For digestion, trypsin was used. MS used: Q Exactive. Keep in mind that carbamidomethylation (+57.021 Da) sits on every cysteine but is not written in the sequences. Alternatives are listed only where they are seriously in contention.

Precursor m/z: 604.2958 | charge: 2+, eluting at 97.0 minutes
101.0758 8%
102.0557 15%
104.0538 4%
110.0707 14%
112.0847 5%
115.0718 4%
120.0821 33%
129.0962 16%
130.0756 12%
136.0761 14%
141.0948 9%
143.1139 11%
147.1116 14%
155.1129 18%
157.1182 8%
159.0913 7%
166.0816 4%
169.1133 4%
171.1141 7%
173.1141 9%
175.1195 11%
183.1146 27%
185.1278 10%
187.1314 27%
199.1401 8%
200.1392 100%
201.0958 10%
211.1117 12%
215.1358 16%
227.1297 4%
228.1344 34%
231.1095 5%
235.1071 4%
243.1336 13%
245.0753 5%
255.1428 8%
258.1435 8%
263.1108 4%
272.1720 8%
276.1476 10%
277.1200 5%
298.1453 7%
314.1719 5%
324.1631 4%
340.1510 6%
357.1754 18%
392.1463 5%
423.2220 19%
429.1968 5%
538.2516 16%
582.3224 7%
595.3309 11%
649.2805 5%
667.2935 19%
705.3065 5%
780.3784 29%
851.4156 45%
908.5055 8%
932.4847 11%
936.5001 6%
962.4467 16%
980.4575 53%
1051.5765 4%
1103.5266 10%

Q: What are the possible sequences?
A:
1. NLEALEDFEK - 99%

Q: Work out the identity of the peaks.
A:
102.0557  imm(E)
120.0821  imm(F)
147.1116  y1
185.1278  int. AL
200.1392  a2
228.1344  b2
243.1336  int. LE
245.0753  int. ED
258.1435  y2-H2O
277.1200  int. FE
314.1719  int. LEA
340.1510  b3-NH3
357.1754  b3
392.1463  int. EDF
423.2220  y3
429.1968  int. ALED
538.2516  y4
649.2805  y5-H2O
667.2935  y5
780.3784  y6
851.4156  y7
962.4467  y8-H2O
980.4575  y8